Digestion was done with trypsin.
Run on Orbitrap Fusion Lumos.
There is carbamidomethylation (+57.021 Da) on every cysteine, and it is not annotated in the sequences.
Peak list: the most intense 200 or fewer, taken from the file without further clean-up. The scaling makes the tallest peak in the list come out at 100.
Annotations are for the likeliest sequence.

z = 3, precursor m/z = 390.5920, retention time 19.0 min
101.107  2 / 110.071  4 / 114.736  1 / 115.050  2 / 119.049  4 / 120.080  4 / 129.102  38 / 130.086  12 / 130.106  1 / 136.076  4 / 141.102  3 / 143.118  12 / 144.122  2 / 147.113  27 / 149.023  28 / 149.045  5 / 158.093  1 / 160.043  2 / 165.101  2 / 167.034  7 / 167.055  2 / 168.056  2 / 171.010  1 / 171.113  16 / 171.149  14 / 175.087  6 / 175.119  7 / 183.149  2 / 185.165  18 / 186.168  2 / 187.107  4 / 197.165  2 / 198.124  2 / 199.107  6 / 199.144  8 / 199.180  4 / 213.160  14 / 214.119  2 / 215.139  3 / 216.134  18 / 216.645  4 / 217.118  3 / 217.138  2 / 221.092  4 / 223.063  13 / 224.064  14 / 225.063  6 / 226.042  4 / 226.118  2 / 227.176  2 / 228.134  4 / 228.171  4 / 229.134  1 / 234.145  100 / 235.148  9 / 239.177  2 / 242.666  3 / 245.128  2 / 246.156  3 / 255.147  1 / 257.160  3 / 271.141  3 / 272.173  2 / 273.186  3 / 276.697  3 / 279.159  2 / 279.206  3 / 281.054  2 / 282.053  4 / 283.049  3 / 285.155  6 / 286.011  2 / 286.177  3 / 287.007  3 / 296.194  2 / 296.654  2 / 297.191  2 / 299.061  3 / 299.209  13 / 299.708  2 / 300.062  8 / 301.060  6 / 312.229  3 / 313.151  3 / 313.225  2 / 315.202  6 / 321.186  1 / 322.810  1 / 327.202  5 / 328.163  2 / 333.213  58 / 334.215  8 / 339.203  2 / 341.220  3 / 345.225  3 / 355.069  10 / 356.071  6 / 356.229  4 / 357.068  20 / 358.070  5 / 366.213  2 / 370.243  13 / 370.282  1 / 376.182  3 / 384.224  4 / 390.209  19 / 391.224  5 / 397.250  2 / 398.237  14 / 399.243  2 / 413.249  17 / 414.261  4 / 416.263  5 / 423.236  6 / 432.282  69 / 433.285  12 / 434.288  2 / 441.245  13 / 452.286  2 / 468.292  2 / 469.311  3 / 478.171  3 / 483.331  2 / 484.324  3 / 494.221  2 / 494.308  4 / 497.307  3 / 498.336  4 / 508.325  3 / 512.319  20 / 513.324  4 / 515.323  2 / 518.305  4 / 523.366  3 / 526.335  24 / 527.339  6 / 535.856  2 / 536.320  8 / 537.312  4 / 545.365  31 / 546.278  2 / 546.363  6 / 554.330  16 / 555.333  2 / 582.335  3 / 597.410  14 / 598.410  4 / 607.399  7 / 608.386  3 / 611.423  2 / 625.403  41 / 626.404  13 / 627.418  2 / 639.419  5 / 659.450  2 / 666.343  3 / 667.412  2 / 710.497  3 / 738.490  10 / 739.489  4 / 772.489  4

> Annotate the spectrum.
101.107 -> imm. K; 115.050 -> int GG; 129.102 -> y1-H2O; 130.086 -> y1-NH3; 130.106 -> y1-H2O iso1; 143.118 -> int GL-CO; 144.122 -> int GL-CO iso1; 147.113 -> y1; 171.113 -> int GL; 171.149 -> int VV-CO; 185.165 -> int IV-CO; 186.168 -> int IV-CO iso1; 187.107 -> int VS; 199.144 -> int VV; 199.180 -> int LI-CO; 213.160 -> int IV; 216.134 -> y2-H2O; 216.645 -> y4(2+); 217.118 -> y2-NH3; 217.138 -> y2-H2O iso1; 227.176 -> int LI; 228.134 -> int GLG; 228.171 -> b2; 234.145 -> y2; 235.148 -> y2 iso1; 273.186 -> y5(2+); 285.155 -> int GLGG; 286.177 -> int VVS; 299.209 -> int KGL; 312.229 -> int IVV; 315.202 -> y3-H2O; 333.213 -> y3; 334.215 -> y3 iso1; 341.220 -> int LGGL; 356.229 -> int KGLG; 432.282 -> y4; 433.285 -> y4 iso1; 434.288 -> y4 iso2; 484.324 -> a6; 494.308 -> b6-H2O; 512.319 -> b6; 513.324 -> b6 iso1; 545.365 -> y5; 597.410 -> a7; 598.410 -> a7 iso1; 625.403 -> b7; 626.404 -> b7 iso1; 710.497 -> a8; 738.490 -> b8; 739.489 -> b8 iso1; 772.489 -> y8

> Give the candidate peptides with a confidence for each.
VKGLGGLIVVSK
Confidence: 99%
Close rivals: none close

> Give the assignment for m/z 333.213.
For m/z 333.213, the assignment is y3: the last 3 residues (VSK), charge 1+.